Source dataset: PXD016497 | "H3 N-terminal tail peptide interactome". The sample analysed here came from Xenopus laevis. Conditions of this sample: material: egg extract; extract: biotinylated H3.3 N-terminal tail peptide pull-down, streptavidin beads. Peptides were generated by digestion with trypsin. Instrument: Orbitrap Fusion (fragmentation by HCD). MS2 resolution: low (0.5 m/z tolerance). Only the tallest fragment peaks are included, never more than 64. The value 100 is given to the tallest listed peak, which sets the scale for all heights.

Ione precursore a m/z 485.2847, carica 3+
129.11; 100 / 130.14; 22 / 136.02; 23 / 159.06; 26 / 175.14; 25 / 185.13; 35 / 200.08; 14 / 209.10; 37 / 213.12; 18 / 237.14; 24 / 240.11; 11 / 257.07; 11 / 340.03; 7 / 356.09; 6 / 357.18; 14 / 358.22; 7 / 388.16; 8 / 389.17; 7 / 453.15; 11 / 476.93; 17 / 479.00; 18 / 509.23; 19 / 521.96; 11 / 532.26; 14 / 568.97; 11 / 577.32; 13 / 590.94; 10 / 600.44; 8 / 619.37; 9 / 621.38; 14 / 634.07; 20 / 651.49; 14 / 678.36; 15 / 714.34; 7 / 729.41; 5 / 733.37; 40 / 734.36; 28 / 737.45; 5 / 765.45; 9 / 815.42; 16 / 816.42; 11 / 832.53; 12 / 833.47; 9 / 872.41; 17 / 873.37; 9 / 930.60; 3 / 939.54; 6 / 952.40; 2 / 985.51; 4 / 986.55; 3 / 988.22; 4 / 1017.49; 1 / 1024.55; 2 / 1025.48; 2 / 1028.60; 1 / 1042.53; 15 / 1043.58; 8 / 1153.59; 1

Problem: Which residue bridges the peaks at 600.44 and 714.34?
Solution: The residue mass of asparagine (N) is 114.04, which matches the gap of 113.90.

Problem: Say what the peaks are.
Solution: 129.11 y1-H2O; 185.13 a2; 213.12 b2; 357.18 y3; 521.96 y10(2+); 600.44 y5; 621.38 y12(2+); 678.36 y13(2+); 714.34 y6; 815.42 y7; 816.42 y7 M+1; 872.41 y8; 873.37 y8 M+1; 952.40 b10-NH3; 985.51 y9; 986.55 y9 M+1; 1024.55 y10-H2O; 1025.48 y10-H2O M+1; 1042.53 y10; 1043.58 y10 M+1

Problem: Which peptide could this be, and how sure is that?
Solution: VLAQGLGTNDKPLK
Confidence: 0.99

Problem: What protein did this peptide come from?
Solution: Calpain 8 gene 3 L homeolog (capn8.3.L, Q8AVE8), residues 13 to 26; number of other genes with the same peptide: 1.

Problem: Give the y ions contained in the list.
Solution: y3, y5, y6, y7, y8, y9, y10, y12 and y13.

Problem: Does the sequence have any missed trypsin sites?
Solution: None present.

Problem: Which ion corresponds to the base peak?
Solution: m/z 129.11 represents y1-H2O, namely the last residue (K), charge 1+ after loss of water.